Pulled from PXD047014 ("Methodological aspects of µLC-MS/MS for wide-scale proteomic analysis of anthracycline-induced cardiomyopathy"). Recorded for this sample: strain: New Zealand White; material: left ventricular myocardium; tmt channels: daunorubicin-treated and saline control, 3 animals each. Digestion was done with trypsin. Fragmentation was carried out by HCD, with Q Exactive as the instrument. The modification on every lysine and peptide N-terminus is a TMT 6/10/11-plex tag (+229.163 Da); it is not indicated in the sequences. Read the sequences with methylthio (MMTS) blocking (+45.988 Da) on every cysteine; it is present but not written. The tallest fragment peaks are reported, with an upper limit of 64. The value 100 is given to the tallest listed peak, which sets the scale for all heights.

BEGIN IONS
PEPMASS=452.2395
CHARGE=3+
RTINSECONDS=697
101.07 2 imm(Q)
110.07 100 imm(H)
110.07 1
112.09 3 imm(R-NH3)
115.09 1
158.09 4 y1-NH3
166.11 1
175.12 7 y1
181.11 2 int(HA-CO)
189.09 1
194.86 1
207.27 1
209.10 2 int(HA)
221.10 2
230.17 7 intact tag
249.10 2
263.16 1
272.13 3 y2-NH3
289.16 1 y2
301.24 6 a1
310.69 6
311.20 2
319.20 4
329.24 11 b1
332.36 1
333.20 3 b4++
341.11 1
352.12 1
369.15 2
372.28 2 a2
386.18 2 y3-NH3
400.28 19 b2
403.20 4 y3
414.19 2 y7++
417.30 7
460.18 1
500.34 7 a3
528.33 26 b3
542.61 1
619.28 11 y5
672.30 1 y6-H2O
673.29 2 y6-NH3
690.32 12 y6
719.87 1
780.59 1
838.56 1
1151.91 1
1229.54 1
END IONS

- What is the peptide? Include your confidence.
  VAQHASENNR (almost certain)